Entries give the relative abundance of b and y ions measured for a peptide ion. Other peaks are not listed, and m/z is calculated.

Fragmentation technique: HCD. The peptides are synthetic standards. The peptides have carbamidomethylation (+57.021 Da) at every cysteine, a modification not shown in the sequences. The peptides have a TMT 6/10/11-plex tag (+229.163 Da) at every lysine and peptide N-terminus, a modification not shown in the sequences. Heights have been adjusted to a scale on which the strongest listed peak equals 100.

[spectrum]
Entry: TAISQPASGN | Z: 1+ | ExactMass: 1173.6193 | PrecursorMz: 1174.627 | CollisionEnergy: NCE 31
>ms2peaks
331.218;11 [b1] 402.255;31 [b2] 445.204;27 [y5] 515.339;48 [b3] 602.371;38 [b4]
730.430;100 [b5] 827.482;5 [b6] 898.520;17 [b7] 985.552;14 [b8] 1042.573;10 [b9]

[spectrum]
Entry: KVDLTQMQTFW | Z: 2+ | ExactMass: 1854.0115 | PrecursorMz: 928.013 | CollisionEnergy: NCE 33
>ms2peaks
205.097;24 [y1] 352.166;25 [y2] 453.213;2 [y3] 508.331;12 [b5++] 572.361;71 [b6++]
581.272;2 [y4] 587.428;10 [b1] 637.881;55 [b7++] 686.497;5 [b2] 701.910;100 [b8++]
752.434;52 [b9++] 801.523;18 [b3] 825.968;8 [b10++] 914.608;6 [b4] 1015.655;8 [b5]
1143.714;13 [b6] 1274.754;9 [b7] 1402.813;6 [b8] 1503.860;1 [b9]

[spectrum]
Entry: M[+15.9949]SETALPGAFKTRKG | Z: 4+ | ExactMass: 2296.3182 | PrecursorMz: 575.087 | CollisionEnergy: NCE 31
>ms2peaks
473.966;68 [y9+++] 511.661;6 [y10+++] 593.280;3 [b3] 612.037;3 [y13+++] 661.919;10 [y8++]
694.328;6 [b4] 710.445;100 [y9++] 765.365;29 [b5] 766.987;3 [y10++] 878.449;10 [b6]

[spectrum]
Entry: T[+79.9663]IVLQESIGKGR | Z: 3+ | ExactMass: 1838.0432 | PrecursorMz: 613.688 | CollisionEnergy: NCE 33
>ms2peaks
175.119;9 [y1] 232.140;3 [y2] 323.714;10 [y4++] 380.256;11 [y5++] 411.184;43 [b1]
423.772;100 [y6++] 488.293;8 [y7++] 524.268;5 [b2] 552.322;18 [y8++] 608.864;52 [y9++]
623.337;30 [b3] 646.420;9 [y4] 658.398;40 [y10++] 714.940;76 [y11++] 736.421;11 [b4]
804.462;3 [b10++] 846.536;4 [y6] 864.479;4 [b5] 993.522;6 [b6] 1103.637;2 [y8]

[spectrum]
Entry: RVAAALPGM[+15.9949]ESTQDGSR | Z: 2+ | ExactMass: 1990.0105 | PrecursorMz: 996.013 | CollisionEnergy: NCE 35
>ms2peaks
175.119;18 [y1] 262.151;2 [y2] 319.172;100 [y3] 386.271;17 [b1] 434.199;2 [y4]
485.340;2 [b2] 556.377;2 [b3] 562.258;4 [y5] 627.414;4 [b4] 663.306;3 [y6]
698.451;8 [b5] 750.338;13 [y7] 811.535;20 [b6] 836.930;2 [b14++] 879.380;4 [y8]
1180.490;3 [y11] 1672.853;3 [b14]

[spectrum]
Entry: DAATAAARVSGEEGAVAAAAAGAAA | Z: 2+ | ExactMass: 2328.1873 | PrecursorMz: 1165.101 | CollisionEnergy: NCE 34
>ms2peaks
161.092;5 [y2] 289.151;2 [y4] 345.197;19 [b1] 360.188;3 [y5] 416.234;9 [b2]
487.271;8 [b3] 588.319;6 [b4] 659.356;6 [b5] 665.352;9 [b12++] 729.873;12 [b13++]
730.393;11 [b6] 758.384;8 [b14++] 793.902;44 [b15++] 801.430;3 [b7] 843.436;57 [b16++]
878.955;84 [b17++] 914.474;99 [b18++] 949.992;100 [b19++] 957.531;3 [b8] 985.511;65 [b20++]
1021.029;35 [b21++] 1049.540;52 [b22++] 1085.058;25 [b23++] 1120.577;14 [b24++] 1458.739;3 [b13]
1586.797;4 [b15] 1685.866;3 [b16] 1756.903;3 [b17] 1898.977;3 [b19]

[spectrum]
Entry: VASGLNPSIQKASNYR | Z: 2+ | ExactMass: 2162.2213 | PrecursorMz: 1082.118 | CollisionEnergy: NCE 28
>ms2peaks
175.119;24 [y1] 329.239;63 [b1] 338.182;100 [y2] 400.276;36 [b2] 487.308;26 [b3]
539.257;5 [y4] 544.329;26 [b4] 610.294;13 [y5] 657.413;39 [b5] 696.893;15 [y10++]
753.915;12 [y11++] 771.456;87 [b6] 777.474;5 [b11++] 868.509;6 [b7] 882.484;11 [y14++]
918.002;18 [y15++] 955.541;7 [b8] 967.552;9 [y6] 995.062;11 [b15++] 1068.625;16 [b9]
1095.611;13 [y7] 1196.684;8 [b10] 1208.695;5 [y8] 1295.727;12 [y9] 1392.780;63 [y10]
1506.823;26 [y11] 1676.928;11 [y13] 1763.960;15 [y14] 1834.997;21 [y15] 1989.117;10 [b15]

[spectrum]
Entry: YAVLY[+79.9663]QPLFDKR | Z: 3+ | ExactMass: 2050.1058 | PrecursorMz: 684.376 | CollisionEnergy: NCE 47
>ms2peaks
175.119;37 [y1] 266.692;55 [y2++] 324.206;4 [y3++] 393.234;53 [b1] 397.740;3 [y4++]
464.271;90 [b2] 502.808;9 [y6++] 532.377;45 [y2] 563.339;100 [b3] 647.404;4 [y3]
676.423;60 [b4] 794.472;5 [y4] 907.556;1 [y5] 919.453;9 [b5] 1004.609;11 [y6]
1047.511;4 [b6] 1132.668;2 [y7] 1658.887;1 [y11]

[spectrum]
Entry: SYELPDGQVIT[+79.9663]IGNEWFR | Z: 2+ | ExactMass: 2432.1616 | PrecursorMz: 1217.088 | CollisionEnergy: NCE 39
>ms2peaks
175.119;13 [y1] 317.202;21 [b1] 322.187;5 [y2] 480.266;17 [b2] 508.267;11 [y3]
609.308;100 [b3] 637.309;3 [y4] 722.392;41 [b4] 751.352;2 [y5] 808.374;12 [y6]
921.458;11 [y7] 934.472;18 [b6] 1119.552;11 [b8] 1218.620;5 [b9]

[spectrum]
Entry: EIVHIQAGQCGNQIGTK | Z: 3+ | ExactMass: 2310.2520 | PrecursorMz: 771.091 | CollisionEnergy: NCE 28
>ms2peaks
354.716;25 [b4++] 376.276;25 [y1] 475.287;56 [b6++] 477.323;12 [y2] 510.806;31 [b7++]
534.345;100 [y3] 571.365;19 [b3] 603.346;31 [b9++] 646.335;12 [y10++] 647.429;44 [y4]
683.361;19 [b10++] 708.424;38 [b4] 711.872;12 [b11++] 768.893;25 [b12++] 775.488;19 [y5]
821.508;19 [b5] 832.922;56 [b13++] 889.464;31 [b14++] 946.552;25 [y7] 1020.604;6 [b7]
1106.583;12 [y8] 1291.663;12 [y10] 1362.700;12 [y11]

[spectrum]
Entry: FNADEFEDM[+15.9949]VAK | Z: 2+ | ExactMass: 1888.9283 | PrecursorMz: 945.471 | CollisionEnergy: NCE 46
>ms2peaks
376.276;48 [y1] 377.239;61 [b1] 447.313;35 [y2] 491.282;63 [b2] 546.381;13 [y3]
562.319;20 [b3] 677.346;100 [b4] 806.388;45 [b5] 953.457;12 [b6] 1082.499;6 [b7]
1197.526;14 [b8]

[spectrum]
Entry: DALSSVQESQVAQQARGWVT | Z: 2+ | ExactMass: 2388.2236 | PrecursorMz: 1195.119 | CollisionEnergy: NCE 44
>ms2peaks
219.134;1 [y2] 345.197;100 [b1] 416.234;64 [b2] 529.318;29 [b3] 616.350;20 [b4]
618.336;2 [y5] 689.373;1 [y6] 703.382;17 [b5] 802.451;7 [b6] 817.432;1 [y7]
930.509;4 [b7] 1016.527;2 [y9] 1059.552;3 [b8] 1115.596;1 [y10] 1146.584;1 [b9]
1330.686;2 [y12]